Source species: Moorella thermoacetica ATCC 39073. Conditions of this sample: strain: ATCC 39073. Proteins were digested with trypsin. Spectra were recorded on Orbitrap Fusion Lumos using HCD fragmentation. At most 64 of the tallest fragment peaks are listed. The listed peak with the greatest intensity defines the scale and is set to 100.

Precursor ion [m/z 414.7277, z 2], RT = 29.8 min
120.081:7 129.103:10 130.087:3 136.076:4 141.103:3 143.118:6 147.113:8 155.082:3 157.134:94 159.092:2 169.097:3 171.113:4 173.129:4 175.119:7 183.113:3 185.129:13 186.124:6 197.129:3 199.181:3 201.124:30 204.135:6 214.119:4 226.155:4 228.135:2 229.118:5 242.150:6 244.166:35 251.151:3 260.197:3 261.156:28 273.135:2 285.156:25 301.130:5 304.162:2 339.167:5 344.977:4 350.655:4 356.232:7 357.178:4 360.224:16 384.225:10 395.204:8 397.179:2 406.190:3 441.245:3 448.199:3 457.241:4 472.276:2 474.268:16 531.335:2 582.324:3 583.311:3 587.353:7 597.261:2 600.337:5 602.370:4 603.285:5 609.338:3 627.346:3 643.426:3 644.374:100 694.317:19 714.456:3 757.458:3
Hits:
  DLQIDPK (prob. 0.95)
Mods: none | Chemical formula: C36H61N9O13 | Calculated mass: 827.4389 Da | Precursor neutral mass: 827.441 Da
Ions assigned:
120.081 7 unassigned
129.103 10 y1-H2O
130.087 3 y1-NH3
136.076 4 unassigned
141.103 3 unassigned
143.118 6 unassigned
147.113 8 y1
155.082 3 unassigned
157.134 94 unassigned
159.092 2 unassigned
169.097 3 unassigned
171.113 4 unassigned
173.129 4 unassigned
175.119 7 unassigned
183.113 3 unassigned
185.129 13 unassigned
186.124 6 unassigned
197.129 3 unassigned
199.181 3 unassigned
201.124 30 a2
204.135 6 unassigned
214.119 4 unassigned
226.155 4 y2-H2O
228.135 2 unassigned
229.118 5 b2
242.150 6 unassigned
244.166 35 y2
251.151 3 unassigned
260.197 3 unassigned
261.156 28 unassigned
273.135 2 unassigned
285.156 25 unassigned
301.130 5 unassigned
304.162 2 unassigned
339.167 5 b3-H2O
344.977 4 unassigned
350.655 4 unassigned
356.232 7 unassigned
357.178 4 b3
360.224 16 unassigned
384.225 10 unassigned
395.204 8 unassigned
397.179 2 unassigned
406.190 3 unassigned
441.245 3 unassigned
448.199 3 unassigned
457.241 4 unassigned
472.276 2 y4
474.268 16 unassigned
531.335 2 unassigned
582.324 3 y5-H2O
583.311 3 y5-NH3
587.353 7 unassigned
597.261 2 unassigned
600.337 5 y5
602.370 4 unassigned
603.285 5 unassigned
609.338 3 unassigned
627.346 3 unassigned
643.426 3 unassigned
644.374 100 unassigned
694.317 19 unassigned
714.456 3 unassigned
757.458 3 unassigned
Likely interfering peptide: AIGLNVGGK (2+, m/z 414.75): b2 185.129, y2 204.135, b3 242.150, y3 261.156, y4 360.224, y5 474.268, y6 587.353, y7 644.374, y8 757.458